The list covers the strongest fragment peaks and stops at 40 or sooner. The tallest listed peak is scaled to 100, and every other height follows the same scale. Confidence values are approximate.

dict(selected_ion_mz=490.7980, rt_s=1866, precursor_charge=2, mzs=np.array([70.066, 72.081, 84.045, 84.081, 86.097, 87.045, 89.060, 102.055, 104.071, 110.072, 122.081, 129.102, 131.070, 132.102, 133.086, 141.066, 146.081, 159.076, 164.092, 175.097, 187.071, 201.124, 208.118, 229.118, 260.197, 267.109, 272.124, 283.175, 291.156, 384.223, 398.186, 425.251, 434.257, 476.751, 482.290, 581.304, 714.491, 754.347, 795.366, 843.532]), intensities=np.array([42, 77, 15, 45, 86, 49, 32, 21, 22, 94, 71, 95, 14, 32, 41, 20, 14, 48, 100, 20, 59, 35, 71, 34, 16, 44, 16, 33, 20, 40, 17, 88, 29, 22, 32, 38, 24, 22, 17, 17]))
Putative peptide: HEVKLNKL [95%]
Mods: none | Theoretical neutral mass: 979.5815 Da | Intensity explained: 37% | Bond coverage: 4 of 7 | From protein: V-type proton ATPase subunit d 1 (ATP6V0D1, P61421) | Position in protein: 297-304 | Organism: Homo sapiens | Measured neutral mass: 979.581 Da | Order taken from the database: V3-N6
Peak annotations:
- 72.081: V immonium
- 84.045: E-H2O immonium
- 84.081: K-NH3 immonium
- 86.097: L/I immonium
- 102.055: E immonium
- 110.072: H immonium
- 132.102: y1
- 260.197: y2
- 267.109: b2
- 425.251: b7(2+)
- 482.290: p-NH3(2+)
- 714.491: y6
- 843.532: y7

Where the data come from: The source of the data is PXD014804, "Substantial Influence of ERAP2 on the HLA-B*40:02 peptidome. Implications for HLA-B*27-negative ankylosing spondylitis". The sample was taken from Homo sapiens. Recorded for this sample: strain: HMy2.C1R transfected with HLA-B*40:02; material: B lymphoblastoid cells; extract: HLA class I-bound peptides (W6/32 immunoaffinity, acid elution). Digestion protocol: none (no protease). Acquisition details: instrument Q Exactive, fragmentation HCD.